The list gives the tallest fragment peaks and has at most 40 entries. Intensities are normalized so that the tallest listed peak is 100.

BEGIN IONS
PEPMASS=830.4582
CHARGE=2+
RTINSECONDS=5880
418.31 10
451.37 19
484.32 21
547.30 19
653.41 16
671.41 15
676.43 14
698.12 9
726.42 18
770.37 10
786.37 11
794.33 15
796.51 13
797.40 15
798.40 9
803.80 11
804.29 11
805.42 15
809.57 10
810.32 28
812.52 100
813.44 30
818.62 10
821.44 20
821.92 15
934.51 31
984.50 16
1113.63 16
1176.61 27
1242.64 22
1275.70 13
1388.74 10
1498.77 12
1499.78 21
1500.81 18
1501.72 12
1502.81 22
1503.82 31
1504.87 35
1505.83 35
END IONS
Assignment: [TMTpro]-LEEEELEVLPR 99%
Chemical formula: C67[13C]7H123N15[15N]2O25
Precursor mass error: -2.0 ppm
Cleavages seen: 8 of 10
Protein match: E3 ubiquitin-protein ligase TRIM11 (TRIM11, Q96F44)
Residues: 200-210
Protein's organism: Homo sapiens
Measured neutral mass: 1658.902 Da
Residues whose order the peaks leave open: L6-E7, P10-R11
Peaks accounted for:
418.31 b1
484.32 y4
547.30 b2
676.43 b3
726.42 y6
805.42 b4
821.44 parent-H2O++
934.51 b5
984.50 y8
1113.63 y9
1176.61 b7
1242.64 y10
1275.70 b8
1388.74 b9

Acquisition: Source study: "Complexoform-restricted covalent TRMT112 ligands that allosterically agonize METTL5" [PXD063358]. The sample originates from Homo sapiens. The enzyme used for digestion was trypsin. For these spectra the fragmentation method was CID. Expect fragment mass errors of up to 0.5 m/z.